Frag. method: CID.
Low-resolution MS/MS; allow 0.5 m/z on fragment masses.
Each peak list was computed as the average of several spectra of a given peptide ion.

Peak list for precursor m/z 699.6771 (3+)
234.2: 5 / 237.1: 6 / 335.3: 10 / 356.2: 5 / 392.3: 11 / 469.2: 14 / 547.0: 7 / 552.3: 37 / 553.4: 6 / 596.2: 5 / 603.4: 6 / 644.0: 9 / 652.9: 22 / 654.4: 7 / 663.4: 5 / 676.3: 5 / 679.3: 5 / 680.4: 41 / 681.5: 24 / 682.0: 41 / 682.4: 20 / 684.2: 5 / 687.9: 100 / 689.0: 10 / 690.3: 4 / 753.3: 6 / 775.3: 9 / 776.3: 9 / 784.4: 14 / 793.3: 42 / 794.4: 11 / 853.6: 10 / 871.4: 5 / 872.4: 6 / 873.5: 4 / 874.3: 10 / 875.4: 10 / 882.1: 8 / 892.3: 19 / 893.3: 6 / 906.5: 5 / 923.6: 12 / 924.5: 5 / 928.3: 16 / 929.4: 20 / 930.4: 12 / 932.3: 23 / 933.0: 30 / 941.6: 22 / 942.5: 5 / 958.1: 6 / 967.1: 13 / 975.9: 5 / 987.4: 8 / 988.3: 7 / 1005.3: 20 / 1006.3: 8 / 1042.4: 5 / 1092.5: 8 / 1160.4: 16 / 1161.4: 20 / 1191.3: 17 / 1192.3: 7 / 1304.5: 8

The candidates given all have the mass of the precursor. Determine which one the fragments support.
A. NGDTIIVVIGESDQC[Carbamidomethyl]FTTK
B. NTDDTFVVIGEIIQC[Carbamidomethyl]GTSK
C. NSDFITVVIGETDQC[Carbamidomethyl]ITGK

Option B: NTDDTFVVIGEIIQC[Carbamidomethyl]GTSK. Ion types: b and y; matched: 2 for A, 17 for B and 0 for C.

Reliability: firm, 99%
Annotation: 234.2: y(2), 335.3: y(3), 392.3: y(4), 552.3: y(5), 680.4: y(6), 906.5: y(8), 1092.5: y(10), 603.4: y(11)++, 941.6: y(17)++, 892.3: b(8), 1005.3: b(9), 1191.3: b(11), 596.2: b(11)++, 853.6: b(15)++, 882.1: b(16)++, 975.9: b(18)++, 676.3: b(6)-H2O, 874.3: b(8)-H2O, 987.4: b(9)-H2O, 923.6: b(17)-H2O++, 967.1: b(18)-H2O++, 644.0: b(12)-H2O++ or y(12)-H2O++, 652.9: y(12)++ or b(12)++, 775.3: b(7)-H2O or y(7)-H2O, 793.3: y(7) or b(7), 932.3: b(17)++ or y(17)-H2O++, 1304.5: b(12) or y(12), 553.4: y(5) iso1, 681.5: y(6) iso1, 893.3: b(8) iso1, 1006.3: b(9) iso1, 1192.3: b(11) iso1